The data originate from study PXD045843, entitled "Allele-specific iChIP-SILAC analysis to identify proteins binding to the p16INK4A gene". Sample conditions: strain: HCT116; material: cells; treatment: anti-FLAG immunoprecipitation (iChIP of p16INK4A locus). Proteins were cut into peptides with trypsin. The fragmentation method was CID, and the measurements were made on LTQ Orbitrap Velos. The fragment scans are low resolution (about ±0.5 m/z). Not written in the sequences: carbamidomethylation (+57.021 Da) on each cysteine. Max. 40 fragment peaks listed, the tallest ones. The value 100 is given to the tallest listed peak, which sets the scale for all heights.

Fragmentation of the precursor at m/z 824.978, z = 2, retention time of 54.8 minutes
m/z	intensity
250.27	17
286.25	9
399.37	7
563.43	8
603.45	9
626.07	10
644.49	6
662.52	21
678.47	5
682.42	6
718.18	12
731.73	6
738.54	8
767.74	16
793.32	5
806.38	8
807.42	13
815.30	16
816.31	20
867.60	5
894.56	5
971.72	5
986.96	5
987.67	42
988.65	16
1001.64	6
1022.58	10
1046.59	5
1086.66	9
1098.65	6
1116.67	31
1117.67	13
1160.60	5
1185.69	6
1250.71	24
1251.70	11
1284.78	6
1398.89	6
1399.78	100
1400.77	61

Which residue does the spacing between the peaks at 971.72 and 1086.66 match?
They sit 114.94 apart, and that matches aspartate (D) (residue mass 115.03).

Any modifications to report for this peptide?
Yes, this peptide has a heavy SILAC label on K5 and a heavy SILAC label on K15.

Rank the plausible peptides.
DVAIK[Label:13C(6)]EPLVDVVDPK[Label:13C(6)], confident

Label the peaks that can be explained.
1399.78 = b13, 1400.77 = b13 13C, 987.67 = y9, 1116.67 = y10, 1250.71 = y11, 662.52 = b6, 816.31 = precursor-H2O(2+), 250.27 = y2, 767.74 = y14(2+), 988.65 = y9 13C, 1117.67 = y10 13C, 718.18 = y13(2+), 1251.70 = y11 13C, 626.07 = y11(2+), 286.25 = b3, 1086.66 = b10, 563.43 = y5, 399.37 = b4, 1284.78 = b12, 1098.65 = y10-H2O, 1185.69 = b11, 644.49 = b6-H2O, 682.42 = y12(2+), 971.72 = b9, 678.47 = y6

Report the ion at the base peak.
The identity of the m/z 1399.78 peak is b13: the first 13 residues (DVAIKEPLVDVVD), charge 1+.